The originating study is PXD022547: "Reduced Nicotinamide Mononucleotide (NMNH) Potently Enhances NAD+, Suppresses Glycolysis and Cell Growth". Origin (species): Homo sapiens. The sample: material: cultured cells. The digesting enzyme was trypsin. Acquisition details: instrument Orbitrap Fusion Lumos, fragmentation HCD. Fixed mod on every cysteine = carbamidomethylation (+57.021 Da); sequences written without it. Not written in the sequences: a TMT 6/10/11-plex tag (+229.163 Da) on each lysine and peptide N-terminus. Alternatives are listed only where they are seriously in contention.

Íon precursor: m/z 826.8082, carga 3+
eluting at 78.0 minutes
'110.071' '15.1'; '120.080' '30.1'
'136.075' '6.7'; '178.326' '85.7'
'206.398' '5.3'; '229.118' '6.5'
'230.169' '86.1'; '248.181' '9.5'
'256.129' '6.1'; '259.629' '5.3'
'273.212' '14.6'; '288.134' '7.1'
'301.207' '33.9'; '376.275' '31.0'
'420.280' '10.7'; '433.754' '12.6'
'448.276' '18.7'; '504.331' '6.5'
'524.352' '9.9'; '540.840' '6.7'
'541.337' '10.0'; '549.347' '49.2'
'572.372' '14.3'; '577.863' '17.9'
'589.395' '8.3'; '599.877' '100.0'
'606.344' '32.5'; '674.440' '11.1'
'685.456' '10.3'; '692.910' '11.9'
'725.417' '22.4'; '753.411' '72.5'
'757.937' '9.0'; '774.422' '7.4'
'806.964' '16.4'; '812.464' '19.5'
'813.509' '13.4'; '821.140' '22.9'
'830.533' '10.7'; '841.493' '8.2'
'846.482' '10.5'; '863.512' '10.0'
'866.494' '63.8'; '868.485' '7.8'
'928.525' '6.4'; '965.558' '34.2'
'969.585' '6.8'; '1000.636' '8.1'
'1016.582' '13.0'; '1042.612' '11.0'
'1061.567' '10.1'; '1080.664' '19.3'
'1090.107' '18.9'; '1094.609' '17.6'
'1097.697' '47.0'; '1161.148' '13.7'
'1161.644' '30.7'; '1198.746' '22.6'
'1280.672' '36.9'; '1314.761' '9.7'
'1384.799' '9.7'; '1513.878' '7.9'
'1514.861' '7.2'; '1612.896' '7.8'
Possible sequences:
  AFTGFIVEADTPGIQIGRK	almost certain
Monoisotopic mass: 2477.4048 Da
Precursor error: -0.8 ppm
Matched intensity: 69%
Bonds covered: 13 of 18
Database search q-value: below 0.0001
Protein: Medium-chain specific acyl-CoA dehydrogenase, mitochondrial (ACADM, P11310)
Fragment matches: imm. F (120.080) | int(VE) (229.118) | tag ion (230.169) | int(TPG) (256.129) | a1 (273.212) | b1 (301.207) | y1 (376.275) | a2 (420.280) | b2 (448.276) | y8-NH3++ (540.840) | y8++ (549.347) | y3-NH3 (572.372) | y3 (589.395) | y9++ (599.877) | b4 (606.344) | y4-NH3 (685.456) | y11++ (692.910) | a5 (725.417) | b5 (753.411) | y13++ (806.964) | y5-NH3 (813.509) | prec-NH3+++ (821.140) | y5 (830.533) | y14++ (863.512) | b6 (866.494) | y15-NH3++ (928.525) | b7 (965.558) | y7 (1000.636) | y8-NH3 (1080.664) | b8 (1094.609) | y8 (1097.697) | y9 (1198.746) | b10 (1280.672) | y11 (1384.799)